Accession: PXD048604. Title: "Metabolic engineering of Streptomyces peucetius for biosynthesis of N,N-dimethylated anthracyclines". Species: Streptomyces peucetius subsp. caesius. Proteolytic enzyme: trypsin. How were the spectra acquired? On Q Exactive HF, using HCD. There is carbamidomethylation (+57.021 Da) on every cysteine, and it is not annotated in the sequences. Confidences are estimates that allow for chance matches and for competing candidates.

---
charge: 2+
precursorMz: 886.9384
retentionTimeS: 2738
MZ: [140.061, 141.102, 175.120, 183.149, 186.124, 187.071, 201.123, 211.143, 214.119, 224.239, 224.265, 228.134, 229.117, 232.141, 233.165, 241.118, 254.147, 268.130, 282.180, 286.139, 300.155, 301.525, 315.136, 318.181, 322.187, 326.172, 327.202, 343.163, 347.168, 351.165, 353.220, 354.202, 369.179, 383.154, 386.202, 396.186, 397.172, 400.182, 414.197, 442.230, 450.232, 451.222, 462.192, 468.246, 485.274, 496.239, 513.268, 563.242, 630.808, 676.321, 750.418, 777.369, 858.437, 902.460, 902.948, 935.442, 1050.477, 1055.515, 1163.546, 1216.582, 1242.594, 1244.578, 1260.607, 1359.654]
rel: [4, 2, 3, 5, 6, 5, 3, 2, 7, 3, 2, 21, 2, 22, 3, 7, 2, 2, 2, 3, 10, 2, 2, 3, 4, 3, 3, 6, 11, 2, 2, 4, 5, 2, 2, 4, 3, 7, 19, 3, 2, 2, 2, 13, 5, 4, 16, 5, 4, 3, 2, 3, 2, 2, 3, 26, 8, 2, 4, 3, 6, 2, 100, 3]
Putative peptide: ADLNVPLDGTTITDDGR (0.99)
Formula: C73H121N21O30
Theoretical neutral mass: 1771.8588 Da
Intensity explained: 78%
Protein match: Phosphoglycerate kinase (pgk, A0ABY6I3F0)
Protein's organism: Streptomyces peucetius
Observed mass: 1771.862 Da
Order taken from the database: A1-D2, G9-T10
Matched peaks: y1 at 175.120, int(PL-28) at 183.149, int(NV-28) at 186.124, b2 at 187.071, int(DL-28) at 201.123, int(PL) at 211.143, int(NV) at 214.119, int(LN) at 228.134, int(DL) at 229.117, y2 at 232.141, int(LDG) at 286.139, b3 at 300.155, int(PLD) at 326.172, int(LNV) at 327.202, int(DLN) at 343.163, y3 at 347.168, a4 at 386.202, b4-18 at 396.186, b4-17 at 397.172, b4 at 414.197, int(DLNV) at 442.230, y4 at 462.192, a5 at 485.274, b5-17 at 496.239, b5 at 513.268, y5 at 563.242, y12^2 at 630.808, y6 at 676.321, y7 at 777.369, y9 at 935.442, y10 at 1050.477, y11 at 1163.546, y12-18 at 1242.594, y12 at 1260.607, y13 at 1359.654